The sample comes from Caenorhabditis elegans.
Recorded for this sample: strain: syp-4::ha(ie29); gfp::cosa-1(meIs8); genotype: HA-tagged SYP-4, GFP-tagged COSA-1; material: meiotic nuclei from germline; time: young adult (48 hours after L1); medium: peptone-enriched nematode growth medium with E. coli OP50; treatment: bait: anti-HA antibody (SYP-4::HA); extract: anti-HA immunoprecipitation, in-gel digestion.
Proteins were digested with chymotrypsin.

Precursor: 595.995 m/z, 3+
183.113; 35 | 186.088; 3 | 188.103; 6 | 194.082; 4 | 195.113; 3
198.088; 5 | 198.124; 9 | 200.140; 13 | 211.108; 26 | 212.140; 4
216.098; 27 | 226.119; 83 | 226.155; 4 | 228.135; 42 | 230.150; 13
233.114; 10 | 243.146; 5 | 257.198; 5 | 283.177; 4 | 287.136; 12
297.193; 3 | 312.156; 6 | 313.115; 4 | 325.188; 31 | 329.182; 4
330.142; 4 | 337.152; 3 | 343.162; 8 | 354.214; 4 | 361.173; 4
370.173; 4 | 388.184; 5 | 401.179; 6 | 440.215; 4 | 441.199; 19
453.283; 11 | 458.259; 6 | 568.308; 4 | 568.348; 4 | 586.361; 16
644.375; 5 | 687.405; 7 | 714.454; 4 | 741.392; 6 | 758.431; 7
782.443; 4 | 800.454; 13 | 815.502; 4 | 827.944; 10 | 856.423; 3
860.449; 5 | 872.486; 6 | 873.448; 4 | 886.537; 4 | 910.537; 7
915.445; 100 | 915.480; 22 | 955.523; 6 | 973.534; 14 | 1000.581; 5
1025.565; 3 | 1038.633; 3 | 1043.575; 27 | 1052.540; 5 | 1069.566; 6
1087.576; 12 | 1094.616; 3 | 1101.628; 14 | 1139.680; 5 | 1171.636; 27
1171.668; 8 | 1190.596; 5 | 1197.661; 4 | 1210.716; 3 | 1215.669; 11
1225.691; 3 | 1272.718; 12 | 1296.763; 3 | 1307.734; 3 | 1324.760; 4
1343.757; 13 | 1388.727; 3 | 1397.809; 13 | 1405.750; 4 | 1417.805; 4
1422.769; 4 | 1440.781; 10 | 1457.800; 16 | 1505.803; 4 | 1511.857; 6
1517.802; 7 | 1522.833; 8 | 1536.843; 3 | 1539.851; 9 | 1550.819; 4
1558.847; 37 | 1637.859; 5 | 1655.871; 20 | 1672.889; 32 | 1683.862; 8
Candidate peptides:
1) LNTNATKKDTIKPQVD (99%)
Modifications: none; Chemical formula: C76H132N22O27; Monoisotopic mass: 1784.9632 Da; Share of listed intensity explained: 44%; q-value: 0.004; Taxon: Caenorhabditis elegans
Labelled peaks:
200.140 a2
211.108 b2-17
228.135 b2
233.114 y2
287.136 int. TNA
312.156 b3-17
325.188 int. PQV
329.182 b3
330.142 int. NTN
343.162 y3-18
354.214 int. KPQ
361.173 y3
388.184 int. TNAT
401.179 int. NTNA
440.215 y4-18
441.199 y4-17
453.283 int. KPQV
458.259 int. KDTI
568.308 y5-18
782.443 y7-18
800.454 y7
827.944 y15-18^2
915.480 y8
1025.565 y9-18
1043.575 y9
1069.566 b10-18
1087.576 b10
1171.668 y10
1272.718 y11
1343.757 y12
1440.781 y13-17
1457.800 y13
1536.843 b14-17
1558.847 y14
1655.871 y15-17
1672.889 y15